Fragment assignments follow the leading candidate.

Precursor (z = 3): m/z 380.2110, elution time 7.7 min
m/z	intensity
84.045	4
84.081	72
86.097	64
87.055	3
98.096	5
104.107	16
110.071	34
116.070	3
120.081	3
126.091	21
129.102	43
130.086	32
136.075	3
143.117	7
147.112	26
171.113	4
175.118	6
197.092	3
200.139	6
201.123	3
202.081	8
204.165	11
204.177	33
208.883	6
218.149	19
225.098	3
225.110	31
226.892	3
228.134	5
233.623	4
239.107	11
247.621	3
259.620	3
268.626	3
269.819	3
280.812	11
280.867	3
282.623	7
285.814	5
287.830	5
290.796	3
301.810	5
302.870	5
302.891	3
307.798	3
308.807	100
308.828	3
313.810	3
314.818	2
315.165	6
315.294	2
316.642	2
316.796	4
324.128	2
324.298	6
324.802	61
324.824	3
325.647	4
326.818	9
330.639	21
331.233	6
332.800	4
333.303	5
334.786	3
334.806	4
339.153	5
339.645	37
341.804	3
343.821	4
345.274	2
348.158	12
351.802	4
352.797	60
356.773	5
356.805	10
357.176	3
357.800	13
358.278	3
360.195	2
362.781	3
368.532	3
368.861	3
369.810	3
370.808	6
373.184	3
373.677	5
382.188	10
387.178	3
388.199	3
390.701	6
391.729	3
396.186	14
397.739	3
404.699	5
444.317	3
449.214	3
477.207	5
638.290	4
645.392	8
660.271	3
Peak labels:
- y1 +K, 147.11
- y2 +A, 218.15
- y3 +L, 331.23
- y4 +L, 444.32
- y6 +SN, 645.39
- y7^2 +H, 391.73
- b3 +K[+42.0106]DA, 357.18
- b4^2 +H, 247.62
- b6^2 +SN, 348.16
- b7^2 +L, 404.70
- y1-H2O, 129.10
- y1-NH3, 130.09
- y2-H2O, 200.14
- y2-NH3, 201.12
- b4-NH3, 477.21
- b4-NH3^2, 239.11
- b5-NH3^2, 282.62
- b6-H2O^2, 339.15
- b6-NH3^2, 339.65
- b7-NH3^2, 396.19
- a1, 143.12
- internal SNL, 315.17
- internal DAH, 324.13
- immonium K-NH3, 84.08
- immonium L/I, 86.10
- immonium N, 87.06
- immonium H, 110.07
- immonium K(ac)-NH3, 126.09
Interpretation: K[+42.0106]DAHSNLLAK (prob. 0.80) / [+42.0106]-KDAHSNLLAK (prob. 0.15)
Protein match: Protein NipSnap homolog 2 (Nipsnap2, O55126); Protein positions: 53-62; Taxon: Mus musculus; Precursor neutral mass: 1137.611 Da

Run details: The sample comes from Mus musculus. Recorded for this sample: genotype: wild type; treatment: anti-MCCA antibody pull-down. Proteins were proteolysed with trypsin. Spectra from Q Exactive, fragmentation method HCD.